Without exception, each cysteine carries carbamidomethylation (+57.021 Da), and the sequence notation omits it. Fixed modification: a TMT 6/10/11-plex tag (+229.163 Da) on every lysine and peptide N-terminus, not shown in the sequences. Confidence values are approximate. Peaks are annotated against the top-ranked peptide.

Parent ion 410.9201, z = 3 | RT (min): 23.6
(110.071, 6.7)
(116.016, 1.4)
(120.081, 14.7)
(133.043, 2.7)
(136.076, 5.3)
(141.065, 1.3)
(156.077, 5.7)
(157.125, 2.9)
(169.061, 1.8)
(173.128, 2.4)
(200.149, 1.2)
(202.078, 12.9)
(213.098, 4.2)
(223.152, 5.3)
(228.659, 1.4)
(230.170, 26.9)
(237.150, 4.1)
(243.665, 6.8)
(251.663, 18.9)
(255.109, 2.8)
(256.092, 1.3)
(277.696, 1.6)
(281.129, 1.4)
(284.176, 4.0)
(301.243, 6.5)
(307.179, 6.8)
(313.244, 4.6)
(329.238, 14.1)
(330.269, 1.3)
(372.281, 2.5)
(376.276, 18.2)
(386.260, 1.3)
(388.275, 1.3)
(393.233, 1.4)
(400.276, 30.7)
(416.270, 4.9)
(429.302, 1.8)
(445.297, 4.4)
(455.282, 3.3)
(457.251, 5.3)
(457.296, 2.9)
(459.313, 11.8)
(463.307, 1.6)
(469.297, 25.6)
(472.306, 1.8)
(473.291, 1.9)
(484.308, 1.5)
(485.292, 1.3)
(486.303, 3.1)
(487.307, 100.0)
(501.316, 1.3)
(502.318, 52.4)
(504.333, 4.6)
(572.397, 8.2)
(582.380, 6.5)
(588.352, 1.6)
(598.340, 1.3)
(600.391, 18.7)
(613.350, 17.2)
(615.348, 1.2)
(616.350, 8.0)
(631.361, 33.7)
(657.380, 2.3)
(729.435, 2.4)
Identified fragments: [(376.276, "y(1)"), (445.297, "y(2)"), (223.152, "y(2)++"), (502.318, "y(3)"), (251.663, "y(3)++"), (631.361, "y(4)"), (329.238, "b(1)"), (400.276, "b(2)"), (487.307, "b(3)"), (600.391, "b(4)"), (729.435, "b(5)"), (484.308, "y(3)-H2O"), (485.292, "y(3)-NH3"), (613.350, "y(4)-H2O"), (307.179, "y(4)-H2O++"), (469.297, "b(3)-H2O"), (582.380, "b(4)-H2O"), (301.243, "a(1)"), (372.281, "a(2)"), (459.313, "a(3)"), (572.397, "a(4)"), (256.092, "int. EGS[-18.0106]"), (230.170, "intact tag")]
Call: VASLEGS[-18.0106]K
Match confidence: 90%
Molecular formula: C49[13C]8H97N11[15N]2O16
Precursor error: -0.0 ppm
Share of listed intensity explained: 74%
Bonds covered: 7 of 7
Observed mass: 1229.738 Da
Stretches of unproven order: none

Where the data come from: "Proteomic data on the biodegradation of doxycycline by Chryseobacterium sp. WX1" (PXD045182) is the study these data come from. Derived from Chryseobacterium sp. P567. The digesting enzyme was trypsin. Spectra were recorded on Orbitrap Exploris 480 using HCD fragmentation.